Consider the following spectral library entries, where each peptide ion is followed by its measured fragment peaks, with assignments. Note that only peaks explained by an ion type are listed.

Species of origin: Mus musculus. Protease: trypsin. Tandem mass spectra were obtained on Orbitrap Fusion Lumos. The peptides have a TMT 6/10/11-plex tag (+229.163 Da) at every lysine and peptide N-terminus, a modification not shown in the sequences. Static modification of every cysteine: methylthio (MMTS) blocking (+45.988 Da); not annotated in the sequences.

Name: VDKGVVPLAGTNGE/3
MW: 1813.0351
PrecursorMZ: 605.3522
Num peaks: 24
102.055 7 imm E
183.149 6 PL-CO internal
187.071 4 y2-H2O
211.144 5 PL internal
230.170 12 cleaved tag
282.181 5 PLA internal
302.098 11 y3-NH3
429.776 6 b4^2
444.266 5 b2
479.310 41 b5^2
528.844 100 b6^2
577.371 14 b7^2
633.913 40 b8^2
634.414 47 b8^2 13C
669.432 25 b9^2
669.933 29 b9^2 13C
697.943 16 b10^2
698.444 20 b10^2 13C
739.461 4 b11-H2O^2
739.962 6 b11-H2O^2 13C
748.467 4 b11^2
748.967 6 b11^2 13C
957.613 8 b5
1056.681 14 b6
How sure: very strong